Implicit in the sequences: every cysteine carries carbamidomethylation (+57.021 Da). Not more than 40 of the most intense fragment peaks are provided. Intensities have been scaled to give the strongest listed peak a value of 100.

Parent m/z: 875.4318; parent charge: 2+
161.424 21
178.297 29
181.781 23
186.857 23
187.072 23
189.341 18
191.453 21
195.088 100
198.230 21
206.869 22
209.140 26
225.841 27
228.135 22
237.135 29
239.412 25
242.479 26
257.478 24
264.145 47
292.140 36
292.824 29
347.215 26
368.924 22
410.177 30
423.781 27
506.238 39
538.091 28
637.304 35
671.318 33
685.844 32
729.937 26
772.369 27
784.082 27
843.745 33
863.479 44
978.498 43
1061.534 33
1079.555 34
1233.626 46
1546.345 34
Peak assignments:
* 195.09 = b2
* 209.14 = internal HV-CO
* 228.14 = internal NI
* 237.14 = internal HV
* 292.14 = internal PGH
* 410.18 = b4
* 506.24 = b5-NH3
* 637.30 = b6
* 671.32 = y6
* 685.84 = b13++
* 772.37 = y7
* 863.48 = b8
* 978.50 = b9
* 1061.53 = b10-H2O
* 1079.56 = b10
* 1233.63 = b12
Hits:
#1 HGTNINIIDTPGHVDF [very high, 99%]
Modifications: none; Molecular formula: C77H116N22O25; Monoisotopic mass: 1748.8482 Da; Mass error: +0.5 ppm; Share of listed intensity explained: 50%; Source protein: Elongation factor G, mitochondrial (gfm-1, Q9XV52); Residues: 110-125; Species: Caenorhabditis elegans; Observed mass: 1748.849 Da

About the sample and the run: Sampled organism(s): Caenorhabditis elegans. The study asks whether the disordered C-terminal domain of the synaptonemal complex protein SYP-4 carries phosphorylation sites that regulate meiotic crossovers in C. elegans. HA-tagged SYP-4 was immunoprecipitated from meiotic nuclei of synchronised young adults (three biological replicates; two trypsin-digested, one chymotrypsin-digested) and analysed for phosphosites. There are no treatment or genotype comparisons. Conditions of this sample: strain: syp-4::ha(ie29); gfp::cosa-1(meIs8); genotype: HA-tagged SYP-4, GFP-tagged COSA-1; material: meiotic nuclei from germline; time: young adult (48 hours after L1); medium: peptone-enriched nematode growth medium with E. coli OP50; treatment: bait: anti-HA antibody (SYP-4::HA); extract: anti-HA immunoprecipitation, in-gel digestion. Cleavage enzyme: chymotrypsin.